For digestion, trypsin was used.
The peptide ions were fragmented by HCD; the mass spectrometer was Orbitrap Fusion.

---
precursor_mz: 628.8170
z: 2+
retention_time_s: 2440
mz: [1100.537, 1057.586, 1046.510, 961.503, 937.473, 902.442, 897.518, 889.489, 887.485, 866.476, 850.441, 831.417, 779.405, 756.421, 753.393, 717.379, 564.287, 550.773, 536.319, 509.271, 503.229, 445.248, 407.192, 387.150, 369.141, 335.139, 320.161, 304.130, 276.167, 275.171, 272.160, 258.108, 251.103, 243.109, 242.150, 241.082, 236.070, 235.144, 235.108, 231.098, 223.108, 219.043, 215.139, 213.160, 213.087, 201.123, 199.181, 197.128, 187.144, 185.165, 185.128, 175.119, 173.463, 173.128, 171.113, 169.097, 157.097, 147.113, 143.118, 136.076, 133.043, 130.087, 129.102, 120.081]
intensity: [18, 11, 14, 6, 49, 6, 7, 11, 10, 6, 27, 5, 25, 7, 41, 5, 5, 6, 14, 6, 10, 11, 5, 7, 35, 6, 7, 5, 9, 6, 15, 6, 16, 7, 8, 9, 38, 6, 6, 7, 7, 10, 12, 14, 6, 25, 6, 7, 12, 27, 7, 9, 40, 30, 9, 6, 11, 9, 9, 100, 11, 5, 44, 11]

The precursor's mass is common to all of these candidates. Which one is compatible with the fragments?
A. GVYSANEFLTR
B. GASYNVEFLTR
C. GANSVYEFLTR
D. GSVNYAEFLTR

A, peptide GVYSANEFLTR. Matched b and y ions stand at 11 for A, 3 for B, 4 for C and 3 for D.

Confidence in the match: near certain, 99%
Peaks accounted for: imm. Y 136.076; y8 937.473; a2 129.102; y7 850.441; y6 779.405; y9 1100.537; y4 536.319; imm. F 120.081; b2 157.097; y2 276.167; y1 175.119; b3 320.161; y9++ 550.773; b4 407.192